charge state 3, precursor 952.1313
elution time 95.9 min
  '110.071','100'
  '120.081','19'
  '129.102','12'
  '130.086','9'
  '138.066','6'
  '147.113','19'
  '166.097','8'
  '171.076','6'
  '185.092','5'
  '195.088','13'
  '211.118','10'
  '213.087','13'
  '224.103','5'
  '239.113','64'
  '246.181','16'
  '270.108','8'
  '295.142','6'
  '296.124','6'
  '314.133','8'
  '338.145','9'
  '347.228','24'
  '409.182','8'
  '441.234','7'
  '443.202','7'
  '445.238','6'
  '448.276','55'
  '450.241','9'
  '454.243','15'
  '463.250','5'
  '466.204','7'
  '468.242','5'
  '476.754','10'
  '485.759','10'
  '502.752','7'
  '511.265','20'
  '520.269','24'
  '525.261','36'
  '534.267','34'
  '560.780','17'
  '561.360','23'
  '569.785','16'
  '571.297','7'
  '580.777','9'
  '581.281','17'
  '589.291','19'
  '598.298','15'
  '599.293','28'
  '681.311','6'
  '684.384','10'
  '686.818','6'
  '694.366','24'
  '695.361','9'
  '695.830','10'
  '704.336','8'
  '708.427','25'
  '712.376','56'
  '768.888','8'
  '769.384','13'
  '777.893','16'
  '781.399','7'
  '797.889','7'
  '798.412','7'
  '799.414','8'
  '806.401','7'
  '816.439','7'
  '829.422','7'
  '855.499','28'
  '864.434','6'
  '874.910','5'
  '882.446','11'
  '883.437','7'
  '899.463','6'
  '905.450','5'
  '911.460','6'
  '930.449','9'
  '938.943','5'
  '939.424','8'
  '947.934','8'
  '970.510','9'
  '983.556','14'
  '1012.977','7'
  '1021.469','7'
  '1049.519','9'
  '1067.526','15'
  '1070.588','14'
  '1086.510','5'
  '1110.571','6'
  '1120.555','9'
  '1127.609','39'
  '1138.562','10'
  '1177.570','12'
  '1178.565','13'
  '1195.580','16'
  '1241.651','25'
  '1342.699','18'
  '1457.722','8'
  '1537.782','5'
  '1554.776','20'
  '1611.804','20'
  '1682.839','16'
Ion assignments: -
First choice: unknown

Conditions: Sample origin: Tenebrio molitor. Sample details: material: ovary; time: 1 days post-eclosion. Peptides were generated by digestion with trypsin. Precursors were fragmented using HCD; instrument: Q Exactive HF.